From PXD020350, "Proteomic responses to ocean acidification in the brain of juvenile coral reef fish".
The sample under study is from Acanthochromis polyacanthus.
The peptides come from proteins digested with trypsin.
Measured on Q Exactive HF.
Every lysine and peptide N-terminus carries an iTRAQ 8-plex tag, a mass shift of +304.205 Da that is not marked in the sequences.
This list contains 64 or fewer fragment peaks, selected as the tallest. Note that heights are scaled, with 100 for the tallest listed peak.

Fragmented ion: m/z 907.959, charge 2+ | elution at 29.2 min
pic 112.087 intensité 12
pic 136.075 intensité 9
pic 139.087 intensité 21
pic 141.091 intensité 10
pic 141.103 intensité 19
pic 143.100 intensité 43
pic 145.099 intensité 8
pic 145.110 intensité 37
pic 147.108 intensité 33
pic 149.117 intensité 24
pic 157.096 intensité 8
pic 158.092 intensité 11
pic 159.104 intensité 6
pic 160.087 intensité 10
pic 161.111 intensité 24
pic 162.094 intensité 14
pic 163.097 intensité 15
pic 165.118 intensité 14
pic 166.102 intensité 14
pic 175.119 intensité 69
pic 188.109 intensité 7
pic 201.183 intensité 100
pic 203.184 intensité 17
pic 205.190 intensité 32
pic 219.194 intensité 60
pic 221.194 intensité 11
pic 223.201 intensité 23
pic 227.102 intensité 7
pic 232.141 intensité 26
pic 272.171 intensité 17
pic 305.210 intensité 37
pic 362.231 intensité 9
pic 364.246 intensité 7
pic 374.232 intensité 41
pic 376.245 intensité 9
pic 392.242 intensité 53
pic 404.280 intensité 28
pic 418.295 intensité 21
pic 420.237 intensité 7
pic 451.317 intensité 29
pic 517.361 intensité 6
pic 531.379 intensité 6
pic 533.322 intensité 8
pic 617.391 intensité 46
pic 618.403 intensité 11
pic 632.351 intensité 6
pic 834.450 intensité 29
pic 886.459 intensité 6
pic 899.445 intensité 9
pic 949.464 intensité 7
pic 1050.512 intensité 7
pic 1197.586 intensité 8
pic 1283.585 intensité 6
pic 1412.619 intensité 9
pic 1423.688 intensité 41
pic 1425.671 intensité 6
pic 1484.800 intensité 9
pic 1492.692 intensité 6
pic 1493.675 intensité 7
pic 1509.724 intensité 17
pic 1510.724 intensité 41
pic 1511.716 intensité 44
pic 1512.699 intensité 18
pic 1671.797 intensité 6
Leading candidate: SPEFTDAFVNVER
Confidence: very likely
Mods: only the fixed ones | Calculated mass: 1813.9153 Da | Matched intensity: 22% | Bond coverage: 6 of 12 | Protein match: UDP-glucuronosyltransferase (A0A3Q1GWM0) | Location: 102-114 | Organism: Acanthochromis polyacanthus | Residues the ladder does not order: P2-E3, A7-E12
Annotation: 112.087 = imm R-NH3 | 158.092 = y1-NH3 | 175.119 = y1 | 305.210 = cleaved tag | 364.246 = a1 | 392.242 = b1 | 834.450 = y7 | 899.445 = precursor-NH3(2+) | 949.464 = y8 | 1050.512 = y9 | 1197.586 = y10 | 1423.688 = y12